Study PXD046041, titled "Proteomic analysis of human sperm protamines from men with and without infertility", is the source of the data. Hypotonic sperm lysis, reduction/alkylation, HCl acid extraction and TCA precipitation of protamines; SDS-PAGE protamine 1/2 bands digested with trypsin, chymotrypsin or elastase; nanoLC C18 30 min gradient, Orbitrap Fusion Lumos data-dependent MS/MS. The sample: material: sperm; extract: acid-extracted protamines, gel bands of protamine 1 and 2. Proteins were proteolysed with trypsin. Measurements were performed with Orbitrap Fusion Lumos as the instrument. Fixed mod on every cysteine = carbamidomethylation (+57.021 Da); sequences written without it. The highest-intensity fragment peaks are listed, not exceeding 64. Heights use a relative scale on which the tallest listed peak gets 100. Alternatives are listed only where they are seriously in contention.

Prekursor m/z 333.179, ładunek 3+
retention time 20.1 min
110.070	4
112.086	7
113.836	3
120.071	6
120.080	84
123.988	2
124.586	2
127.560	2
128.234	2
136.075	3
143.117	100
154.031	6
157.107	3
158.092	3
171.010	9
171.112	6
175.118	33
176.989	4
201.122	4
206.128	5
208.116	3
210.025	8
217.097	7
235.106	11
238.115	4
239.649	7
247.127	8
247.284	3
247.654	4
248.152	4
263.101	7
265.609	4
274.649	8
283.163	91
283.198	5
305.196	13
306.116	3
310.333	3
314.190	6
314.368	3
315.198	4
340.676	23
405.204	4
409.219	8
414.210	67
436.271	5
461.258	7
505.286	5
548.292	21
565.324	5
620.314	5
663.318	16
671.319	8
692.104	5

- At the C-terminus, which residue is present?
  The residue is arginine (R).

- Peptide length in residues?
  The peptide is 8 residues long.

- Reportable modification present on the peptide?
  No, nothing to report.

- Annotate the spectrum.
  [(175.118, "y1 +R"), (239.649, "y3++ +FR"), (565.324, "y4 +S"), (283.163, "y4++"), (340.676, "y5++ +D"), (414.210, "y6++ +F"), (171.112, "b2 +GL"), (157.107, "y1-H2O"), (158.092, "y1-NH3"), (314.190, "y2-NH3"), (461.258, "y3-NH3"), (548.292, "y4-NH3"), (274.649, "y4-NH3++"), (663.318, "y5-NH3"), (405.204, "y6-H2O++"), (143.117, "a2"), (217.097, "internal SF-H2O"), (235.106, "internal SF"), (263.101, "internal FD"), (112.086, "imm. R-NH3"), (120.080, "imm. F")]

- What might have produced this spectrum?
  GLFDSFRR
Estimated probability: 0.99

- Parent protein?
  Biorientation of chromosomes in cell division protein 1 (BOD1, Q96IK1), residues 63 to 70 (not unique: other genes encoding it, 1).

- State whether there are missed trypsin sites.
  Missed after R7; count 1.

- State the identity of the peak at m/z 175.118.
  Peak at m/z 175.118, assigned y1: the last residue (R), charge 1+.